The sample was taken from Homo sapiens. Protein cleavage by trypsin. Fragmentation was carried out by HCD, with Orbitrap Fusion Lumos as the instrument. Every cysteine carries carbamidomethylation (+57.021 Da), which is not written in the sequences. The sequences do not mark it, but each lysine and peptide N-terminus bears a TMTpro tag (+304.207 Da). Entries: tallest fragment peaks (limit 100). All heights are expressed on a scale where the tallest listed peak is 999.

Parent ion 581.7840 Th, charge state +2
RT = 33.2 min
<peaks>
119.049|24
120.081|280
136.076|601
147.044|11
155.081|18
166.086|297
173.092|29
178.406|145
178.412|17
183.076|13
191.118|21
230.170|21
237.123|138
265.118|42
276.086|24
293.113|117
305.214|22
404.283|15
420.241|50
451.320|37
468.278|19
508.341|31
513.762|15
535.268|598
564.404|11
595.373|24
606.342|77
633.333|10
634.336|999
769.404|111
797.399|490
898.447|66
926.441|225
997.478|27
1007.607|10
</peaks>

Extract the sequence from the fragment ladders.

The 2+ precursor at m/z 581.7840 corresponds to a neutral mass of 1161.553 Da.

b series (read from the N-terminus; start 1.007, a proton):
b1 420.241: +419.234 = D with the terminal +304.21
b2 535.268: +115.027 = D
b3 634.336: +99.068 = V
b4 797.399: +163.063 = Y
b5 926.441: +129.042 = E
b6 997.478: +71.037 = A
From the end of the b ladder to the whole peptide (MH+, less water): 147.07 = F

It matches DDVYEAF, which is 1161.551 Da by calculation.

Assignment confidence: 0.99
Ions assigned: 120.08: Imm-F | 136.08: Imm-Y | 166.09: y1 | 237.12: y2 | 265.12: YE-CO internal | 293.11: YE internal | 305.21: tag ion | 420.24: b1 | 535.27: b2 | 606.34: a3 | 634.34: b3 | 769.40: a4 | 797.40: b4 | 898.45: a5 | 926.44: b5 | 997.48: b6